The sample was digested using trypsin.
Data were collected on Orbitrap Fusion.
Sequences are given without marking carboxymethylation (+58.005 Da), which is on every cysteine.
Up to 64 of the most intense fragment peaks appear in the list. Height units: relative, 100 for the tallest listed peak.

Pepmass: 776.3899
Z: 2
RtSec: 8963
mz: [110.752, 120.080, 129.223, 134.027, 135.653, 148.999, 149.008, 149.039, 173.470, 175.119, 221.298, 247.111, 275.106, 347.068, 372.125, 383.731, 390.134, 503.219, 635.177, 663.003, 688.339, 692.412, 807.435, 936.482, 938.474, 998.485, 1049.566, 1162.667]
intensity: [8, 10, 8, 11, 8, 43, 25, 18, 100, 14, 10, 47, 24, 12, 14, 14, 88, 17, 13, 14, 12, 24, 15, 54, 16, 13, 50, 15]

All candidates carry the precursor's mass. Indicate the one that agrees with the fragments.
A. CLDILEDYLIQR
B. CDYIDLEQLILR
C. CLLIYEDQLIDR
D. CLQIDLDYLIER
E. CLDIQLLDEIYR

A fits best. How many b and y ions match? 8 for A, 1 for B, 2 for C, 2 for D and 6 for E.

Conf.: 99%
Peak identities:
ion	m/z
b3	390.134
y7	936.482
y8	1049.566
a2	247.111
b2	275.106
y5	692.412
b4	503.219
y6	807.435
b3-H2O	372.125
y1	175.119
a1	134.027